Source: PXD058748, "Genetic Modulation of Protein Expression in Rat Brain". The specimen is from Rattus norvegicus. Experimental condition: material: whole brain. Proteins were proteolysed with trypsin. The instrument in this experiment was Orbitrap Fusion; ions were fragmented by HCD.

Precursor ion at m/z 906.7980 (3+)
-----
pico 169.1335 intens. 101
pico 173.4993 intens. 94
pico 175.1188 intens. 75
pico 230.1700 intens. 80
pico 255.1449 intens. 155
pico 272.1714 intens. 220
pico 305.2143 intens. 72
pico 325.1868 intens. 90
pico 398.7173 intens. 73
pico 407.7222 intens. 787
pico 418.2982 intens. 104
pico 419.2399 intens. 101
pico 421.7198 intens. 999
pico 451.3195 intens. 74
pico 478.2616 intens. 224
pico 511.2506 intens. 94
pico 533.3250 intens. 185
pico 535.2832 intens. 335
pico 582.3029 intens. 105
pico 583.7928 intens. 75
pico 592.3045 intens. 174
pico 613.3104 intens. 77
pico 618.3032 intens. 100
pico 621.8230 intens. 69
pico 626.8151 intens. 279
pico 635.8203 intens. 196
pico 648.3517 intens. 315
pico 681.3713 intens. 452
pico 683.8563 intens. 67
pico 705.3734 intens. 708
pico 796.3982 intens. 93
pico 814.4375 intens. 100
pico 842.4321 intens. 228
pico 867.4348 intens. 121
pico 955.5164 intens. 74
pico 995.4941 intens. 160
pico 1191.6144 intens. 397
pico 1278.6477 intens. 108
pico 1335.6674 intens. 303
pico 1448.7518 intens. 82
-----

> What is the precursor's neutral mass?
2717.372 Da, obtained as 3 × (m/z − 1.00728).

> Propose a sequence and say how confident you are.
* (tmtpro)-LDDGHLNNSLGSPVQADVYFPR	99%

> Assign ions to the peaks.
175.1188 -> y1 | 255.1449 -> y2-NH3 | 272.1714 -> y2 | 305.2143 -> intact tag | 325.1868 -> internal PVQ | 418.2982 -> b1 | 419.2399 -> y3 | 421.7198 -> b5^2 | 478.2616 -> b6^2 | 511.2506 -> internal PVQAD | 533.3250 -> b2 | 535.2832 -> b7^2 | 582.3029 -> y4 | 583.7928 -> b8-NH3^2 | 592.3045 -> b8^2 | 626.8151 -> b9-H2O^2 | 635.8203 -> b9^2 | 648.3517 -> b3 | 681.3713 -> y5 | 705.3734 -> b4 | 796.3982 -> y6 | 814.4375 -> a5 | 842.4321 -> b5 | 867.4348 -> y7 | 955.5164 -> b6 | 995.4941 -> y8 | 1191.6144 -> y10 | 1278.6477 -> y11 | 1335.6674 -> y12 | 1448.7518 -> y13

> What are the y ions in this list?
y1, y2, y3, y4, y5, y6, y7, y8, y10, y11, y12 and y13.